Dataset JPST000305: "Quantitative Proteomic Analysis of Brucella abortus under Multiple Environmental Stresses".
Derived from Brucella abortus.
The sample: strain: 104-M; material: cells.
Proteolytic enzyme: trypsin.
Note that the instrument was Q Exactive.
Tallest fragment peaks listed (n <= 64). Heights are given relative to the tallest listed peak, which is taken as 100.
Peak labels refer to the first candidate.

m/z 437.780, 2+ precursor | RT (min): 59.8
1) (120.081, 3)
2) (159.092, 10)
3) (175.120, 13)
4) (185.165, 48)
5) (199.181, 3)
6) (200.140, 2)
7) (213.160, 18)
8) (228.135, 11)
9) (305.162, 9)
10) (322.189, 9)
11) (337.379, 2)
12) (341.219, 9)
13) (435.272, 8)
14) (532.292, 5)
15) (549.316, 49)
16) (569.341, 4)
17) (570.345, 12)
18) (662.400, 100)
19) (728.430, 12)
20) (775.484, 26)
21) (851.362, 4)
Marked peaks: 120.081 is immonium F, 175.120 is y(1), 185.165 is a(2), 200.140 is int(IN-CO), 213.160 is b(2), 228.135 is int(IN), 305.162 is y(2)-NH3, 322.189 is y(2), 341.219 is int(LIN), 435.272 is y(3), 532.292 is y(4)-NH3, 549.316 is y(4), 662.400 is y(5), 775.484 is y(6)
Match: VLINIFR (0.99)
PTMs: none; Molecular formula: C42H71N11O9; Explained intensity: 87%; Cleavages seen: 6 of 6; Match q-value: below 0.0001; From protein: Ureidoglycolate lyase (allA, Q57EL6); Location: 56-62; Protein's organism: Brucella abortus; Residues the ladder does not order: none